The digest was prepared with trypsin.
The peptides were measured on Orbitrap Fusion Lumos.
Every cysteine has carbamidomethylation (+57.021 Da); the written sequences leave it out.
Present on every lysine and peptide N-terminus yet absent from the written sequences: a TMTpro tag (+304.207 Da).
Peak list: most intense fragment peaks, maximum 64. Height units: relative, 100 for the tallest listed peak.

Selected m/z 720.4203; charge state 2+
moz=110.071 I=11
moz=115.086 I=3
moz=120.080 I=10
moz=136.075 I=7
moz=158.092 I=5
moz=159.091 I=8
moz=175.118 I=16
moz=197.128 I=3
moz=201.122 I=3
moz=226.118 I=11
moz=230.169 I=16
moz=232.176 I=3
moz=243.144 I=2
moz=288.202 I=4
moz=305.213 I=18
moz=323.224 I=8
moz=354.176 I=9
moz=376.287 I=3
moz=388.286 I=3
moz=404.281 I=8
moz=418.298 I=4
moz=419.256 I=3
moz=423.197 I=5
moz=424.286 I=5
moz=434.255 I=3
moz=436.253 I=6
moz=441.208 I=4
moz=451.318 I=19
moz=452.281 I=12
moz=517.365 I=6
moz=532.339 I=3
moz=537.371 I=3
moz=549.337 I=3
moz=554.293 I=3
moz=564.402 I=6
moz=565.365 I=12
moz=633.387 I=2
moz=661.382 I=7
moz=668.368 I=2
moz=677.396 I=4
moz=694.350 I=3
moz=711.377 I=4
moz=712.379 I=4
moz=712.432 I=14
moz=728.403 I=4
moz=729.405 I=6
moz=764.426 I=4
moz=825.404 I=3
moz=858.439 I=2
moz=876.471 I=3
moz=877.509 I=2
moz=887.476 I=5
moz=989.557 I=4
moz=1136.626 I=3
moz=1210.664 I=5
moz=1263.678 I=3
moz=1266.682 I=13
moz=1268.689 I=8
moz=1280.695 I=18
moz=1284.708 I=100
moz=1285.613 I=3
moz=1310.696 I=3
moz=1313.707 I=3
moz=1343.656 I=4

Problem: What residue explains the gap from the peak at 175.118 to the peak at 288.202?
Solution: Gap 113.084: leucine or isoleucine (L/I), residue mass 113.084.

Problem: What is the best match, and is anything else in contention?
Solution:
1. FLFPQQSLR, near certain, 98%

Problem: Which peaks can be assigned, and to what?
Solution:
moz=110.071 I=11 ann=?
moz=115.086 I=3 ann=?
moz=120.080 I=10 ann=immonium F
moz=136.075 I=7 ann=?
moz=158.092 I=5 ann=y1-NH3
moz=159.091 I=8 ann=?
moz=175.118 I=16 ann=y1
moz=197.128 I=3 ann=?
moz=201.122 I=3 ann=?
moz=226.118 I=11 ann=?
moz=230.169 I=16 ann=?
moz=232.176 I=3 ann=?
moz=243.144 I=2 ann=y4-H2O^2+
moz=288.202 I=4 ann=y2
moz=305.213 I=18 ann=whole tag
moz=323.224 I=8 ann=?
moz=354.176 I=9 ann=?
moz=376.287 I=3 ann=?
moz=388.286 I=3 ann=?
moz=404.281 I=8 ann=?
moz=418.298 I=4 ann=?
moz=419.256 I=3 ann=?
moz=423.197 I=5 ann=?
moz=424.286 I=5 ann=a1
moz=434.255 I=3 ann=?
moz=436.253 I=6 ann=?
moz=441.208 I=4 ann=?
moz=451.318 I=19 ann=?
moz=452.281 I=12 ann=b1
moz=517.365 I=6 ann=?
moz=532.339 I=3 ann=?
moz=537.371 I=3 ann=a2
moz=549.337 I=3 ann=?
moz=554.293 I=3 ann=?
moz=564.402 I=6 ann=?
moz=565.365 I=12 ann=b2
moz=633.387 I=2 ann=?
moz=661.382 I=7 ann=?
moz=668.368 I=2 ann=?
moz=677.396 I=4 ann=?
moz=694.350 I=3 ann=?
moz=711.377 I=4 ann=y6-NH3
moz=712.379 I=4 ann=?
moz=712.432 I=14 ann=b3
moz=728.403 I=4 ann=y6
moz=729.405 I=6 ann=?
moz=764.426 I=4 ann=?
moz=825.404 I=3 ann=?
moz=858.439 I=2 ann=y7-NH3
moz=876.471 I=3 ann=?
moz=877.509 I=2 ann=?
moz=887.476 I=5 ann=?
moz=989.557 I=4 ann=?
moz=1136.626 I=3 ann=?
moz=1210.664 I=5 ann=?
moz=1263.678 I=3 ann=?
moz=1266.682 I=13 ann=?
moz=1268.689 I=8 ann=?
moz=1280.695 I=18 ann=?
moz=1284.708 I=100 ann=?
moz=1285.613 I=3 ann=?
moz=1310.696 I=3 ann=?
moz=1313.707 I=3 ann=?
moz=1343.656 I=4 ann=?

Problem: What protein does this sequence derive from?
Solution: Protein furry homolog (Fry, E9Q8I9), residues 1112 to 1120.